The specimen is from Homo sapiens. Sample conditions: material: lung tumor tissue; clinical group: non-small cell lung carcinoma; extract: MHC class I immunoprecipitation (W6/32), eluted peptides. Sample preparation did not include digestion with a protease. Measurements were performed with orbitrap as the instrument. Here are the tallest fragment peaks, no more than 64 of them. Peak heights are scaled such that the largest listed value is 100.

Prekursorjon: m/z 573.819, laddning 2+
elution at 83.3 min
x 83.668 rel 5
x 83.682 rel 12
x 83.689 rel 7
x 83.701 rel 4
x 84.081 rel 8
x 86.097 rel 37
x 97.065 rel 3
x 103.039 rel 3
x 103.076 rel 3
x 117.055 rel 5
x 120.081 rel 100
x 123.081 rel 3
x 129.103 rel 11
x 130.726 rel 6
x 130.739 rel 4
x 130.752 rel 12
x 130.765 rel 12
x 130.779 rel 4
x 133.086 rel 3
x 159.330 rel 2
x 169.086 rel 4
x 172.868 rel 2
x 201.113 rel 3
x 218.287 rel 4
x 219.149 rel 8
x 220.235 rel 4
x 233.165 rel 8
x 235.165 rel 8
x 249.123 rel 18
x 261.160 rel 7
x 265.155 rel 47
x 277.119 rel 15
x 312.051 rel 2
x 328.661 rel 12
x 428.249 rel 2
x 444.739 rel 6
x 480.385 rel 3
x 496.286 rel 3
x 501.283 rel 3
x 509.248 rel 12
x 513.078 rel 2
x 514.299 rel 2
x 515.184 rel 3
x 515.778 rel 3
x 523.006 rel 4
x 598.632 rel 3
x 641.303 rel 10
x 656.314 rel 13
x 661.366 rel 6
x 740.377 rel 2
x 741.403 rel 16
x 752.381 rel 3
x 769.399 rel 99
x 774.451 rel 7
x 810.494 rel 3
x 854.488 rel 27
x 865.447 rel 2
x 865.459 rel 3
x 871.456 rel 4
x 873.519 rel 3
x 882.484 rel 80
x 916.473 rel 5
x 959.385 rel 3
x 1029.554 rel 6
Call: KENHFLIFV (0.99)
Modifications: none
Formula: C56H83N13O13
Calculated mass: 1145.6233 Da
Explained intensity: 66%
Backbone bonds with an ion: 5 of 8
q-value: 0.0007
Protein's organism: Homo sapiens
Annotation: {"Imm-K-NH3": 84.081, "Imm-L/I": 86.097, "Imm-F": 120.081, "internal-FL-CO": 233.165, "internal-FL": 261.160, "y2": 265.155, "b5^2+": 328.661, "b4": 509.248, "b5": 656.314, "a6": 741.403, "b6": 769.399, "a7": 854.488, "b7-NH3": 865.459, "b7": 882.484, "b8": 1029.554}